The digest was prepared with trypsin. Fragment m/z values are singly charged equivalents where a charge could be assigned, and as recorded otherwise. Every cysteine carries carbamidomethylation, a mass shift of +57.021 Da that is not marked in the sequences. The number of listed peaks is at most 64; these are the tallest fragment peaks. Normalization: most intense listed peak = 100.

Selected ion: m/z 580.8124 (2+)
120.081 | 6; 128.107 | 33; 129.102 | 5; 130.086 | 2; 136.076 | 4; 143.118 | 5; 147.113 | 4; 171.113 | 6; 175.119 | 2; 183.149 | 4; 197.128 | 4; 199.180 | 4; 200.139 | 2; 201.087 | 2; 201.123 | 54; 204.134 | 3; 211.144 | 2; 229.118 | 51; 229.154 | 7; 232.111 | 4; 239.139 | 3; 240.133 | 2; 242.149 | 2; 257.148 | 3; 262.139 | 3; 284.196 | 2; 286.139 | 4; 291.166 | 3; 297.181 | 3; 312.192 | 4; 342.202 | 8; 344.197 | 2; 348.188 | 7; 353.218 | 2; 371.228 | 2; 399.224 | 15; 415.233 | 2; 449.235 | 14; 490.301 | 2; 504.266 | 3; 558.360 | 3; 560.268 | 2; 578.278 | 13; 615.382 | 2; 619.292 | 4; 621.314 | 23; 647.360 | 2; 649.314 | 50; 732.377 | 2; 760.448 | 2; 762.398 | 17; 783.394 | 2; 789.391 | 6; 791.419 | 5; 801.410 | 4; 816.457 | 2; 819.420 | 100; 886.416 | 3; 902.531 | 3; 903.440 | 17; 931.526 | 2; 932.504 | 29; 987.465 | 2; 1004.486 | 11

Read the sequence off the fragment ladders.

The precursor at m/z 580.8124, charge 2+, has a neutral mass of 1159.610 Da.

Reading the y ions from the C-terminus, with water plus a proton (19.018) as the start:
y1 147.113: +128.095 = K
y2 204.134: +57.021 = G
y3 291.166: +87.032 = S
y4 348.188: +57.022 = G
y5 449.235: +101.047 = T
y6 578.278: +129.043 = E
y7 649.314: +71.036 = A
y8 762.398: +113.084 = L/I
y9 819.420: +57.022 = G
y10 932.504: +113.084 = L/I
From the final y ion to the whole peptide (MH+): 228.11 = a gap, perhaps D + L/I, or E + V

b ions read from the N-terminal end; the starting point is a proton (1.007):
b2 229.118: +228.111 = a gap, perhaps D + L/I, or E + V, or M + P
b3 342.202: +113.084 = L/I
b4 399.224: +57.022 = G

These singly charged ions give only part of the sequence: {228.111}LGLAETGSGK. L = Leu or Ile.

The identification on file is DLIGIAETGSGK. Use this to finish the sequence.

- DL: calculated 228.111, observed 228.111
The whole peptide comes to 1159.608 Da, against 1159.610 measured.

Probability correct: 0.99
Fragment matches:
129.102 → y1-H2O
130.086 → y1-NH3
143.118 → internal IG-CO
147.113 → y1
171.113 → internal IG
201.087 → internal AE
201.123 → a2
204.134 → y2
229.118 → b2
242.149 → internal GIA
284.196 → internal LIG
291.166 → y3
342.202 → b3
348.188 → y4
371.228 → a4
399.224 → b4
449.235 → y5
560.268 → y6-H2O
578.278 → y6
649.314 → y7
762.398 → y8
801.410 → y9-H2O
819.420 → y9
932.504 → y10